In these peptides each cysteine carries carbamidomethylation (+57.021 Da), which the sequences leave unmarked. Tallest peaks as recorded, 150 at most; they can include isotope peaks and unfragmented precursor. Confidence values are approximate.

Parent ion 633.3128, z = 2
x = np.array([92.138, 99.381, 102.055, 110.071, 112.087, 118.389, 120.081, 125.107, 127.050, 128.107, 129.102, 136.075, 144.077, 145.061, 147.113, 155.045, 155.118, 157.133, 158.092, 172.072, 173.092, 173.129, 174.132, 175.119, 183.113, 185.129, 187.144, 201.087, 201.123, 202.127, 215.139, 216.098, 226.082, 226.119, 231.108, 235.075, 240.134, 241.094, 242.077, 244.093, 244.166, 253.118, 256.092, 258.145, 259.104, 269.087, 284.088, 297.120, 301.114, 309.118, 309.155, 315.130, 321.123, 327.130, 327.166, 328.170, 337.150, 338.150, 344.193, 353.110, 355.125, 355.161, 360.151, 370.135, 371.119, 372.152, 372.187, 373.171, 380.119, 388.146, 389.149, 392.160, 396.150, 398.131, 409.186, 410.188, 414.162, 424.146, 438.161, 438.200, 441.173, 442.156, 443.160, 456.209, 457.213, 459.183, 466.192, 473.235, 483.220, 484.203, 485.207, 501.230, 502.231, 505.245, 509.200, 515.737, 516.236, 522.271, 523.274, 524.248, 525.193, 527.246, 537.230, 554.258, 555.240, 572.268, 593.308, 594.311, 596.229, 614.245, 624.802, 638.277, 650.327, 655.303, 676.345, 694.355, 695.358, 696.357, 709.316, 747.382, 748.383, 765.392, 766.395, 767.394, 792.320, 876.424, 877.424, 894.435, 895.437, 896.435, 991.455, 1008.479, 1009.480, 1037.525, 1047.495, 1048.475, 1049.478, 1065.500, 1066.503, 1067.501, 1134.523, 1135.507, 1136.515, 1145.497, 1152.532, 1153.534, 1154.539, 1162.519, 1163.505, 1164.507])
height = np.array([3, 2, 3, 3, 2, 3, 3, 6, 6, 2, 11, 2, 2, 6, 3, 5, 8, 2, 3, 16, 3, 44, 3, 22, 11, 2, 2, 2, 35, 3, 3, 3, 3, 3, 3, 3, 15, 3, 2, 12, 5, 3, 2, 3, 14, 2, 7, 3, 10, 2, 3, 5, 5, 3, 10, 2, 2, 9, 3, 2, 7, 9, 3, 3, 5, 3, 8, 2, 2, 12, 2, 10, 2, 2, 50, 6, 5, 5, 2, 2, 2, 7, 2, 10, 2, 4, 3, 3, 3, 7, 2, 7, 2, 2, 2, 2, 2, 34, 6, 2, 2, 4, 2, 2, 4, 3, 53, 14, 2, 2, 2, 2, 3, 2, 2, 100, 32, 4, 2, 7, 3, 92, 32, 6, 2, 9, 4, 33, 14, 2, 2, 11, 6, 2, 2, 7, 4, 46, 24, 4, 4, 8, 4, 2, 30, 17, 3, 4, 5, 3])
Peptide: LSGNEATAIAM(+31.99)R (prob. 90%)
Formula: C50H88N16O20S
Calculated mass: 1264.6082 Da
Error: +2.3 ppm
Backbone bonds with an ion: 11 of 11
Protein match: Pyruvate flavodoxin/ferredoxin oxidoreductase domain protein (Cthe_2392, A3DI15)
Order taken from the database: none
Matched peaks:
Imm-E: 102.055
Imm-R-NH3: 112.087
internal SG-H2O: 127.050
internal GN-CO: 144.077
internal SG: 145.061
internal AI-CO: 157.133
y1-NH3+: 158.092
internal GN: 172.072
internal AT: 173.092
a2+: 173.129
a2+ 13C: 174.132
y1+: 175.119
b2-H2O+: 183.113
internal AI: 185.129
internal EA: 201.087
b2+: 201.123
b2+ 13C: 202.127
internal NE-CO: 216.098
internal NE-H2O: 226.082
internal AM(+31.99): 235.075
b3-H2O+: 240.134
internal SGN-H2O: 241.094
internal NE: 244.093
b3+: 258.145
internal SGN: 259.104
internal NEA-H2O: 297.120
internal GNE: 301.114
internal NEA: 315.130
y2-NH3+: 321.123
y2+: 338.150
a4+: 344.193
b4-NH3+: 355.161
internal GNEA: 372.152
b4+: 372.187
internal EATA: 373.171
internal SGNE: 388.146
internal SGNE 13C: 389.149
y3-NH3+: 392.160
y3+: 409.186
y3+ 13C: 410.188
a5+: 473.235
b5-H2O+: 483.220
b5-NH3+: 484.203
b5-NH3+ 13C: 485.207
b5+: 501.230
b5+ 13C: 502.231
y4-NH3+: 505.245
y4+: 522.271
y4+ 13C: 523.274
y10-H2O++: 524.248
b6-H2O+: 554.258
b6-NH3+: 555.240
b6+: 572.268
y5+: 593.308
y5+ 13C: 594.311
prec-NH3++: 624.802
b7-H2O+: 655.303
y6-H2O+: 676.345
y6+: 694.355
y6+ 13C: 695.358
y6+ 13C2: 696.357
y7-H2O+: 747.382
y7-H2O+ 13C: 748.383
y7+: 765.392
y7+ 13C: 766.395
y7+ 13C2: 767.394
y8-H2O+: 876.424
y8-H2O+ 13C: 877.424
y8+: 894.435
y8+ 13C: 895.437
y8+ 13C2: 896.435
y9-NH3+: 991.455
y9+: 1008.479
y9+ 13C: 1009.480
y10-H2O+: 1047.495
y10-NH3+: 1048.475
y10-NH3+ 13C: 1049.478
y10+: 1065.500
y10+ 13C: 1066.503
y10+ 13C2: 1067.501
y11-H2O+: 1134.523
y11-NH3+: 1135.507
y11-NH3+ 13C: 1136.515
y11+: 1152.532
y11+ 13C: 1153.534
y11+ 13C2: 1154.539

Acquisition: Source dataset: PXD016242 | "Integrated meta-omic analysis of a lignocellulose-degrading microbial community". The sample: organism: SEM1b microbial consortium (Ruminiclostridium thermocellum, Coprothermobacter proteolyticus, Methanothermobacter thermautotrophicus and others); material: cells from culture; medium: spruce cellulose medium; time: 38 h. Cleaved with trypsin. The instrument was Q Exactive, and the fragmentation method was HCD.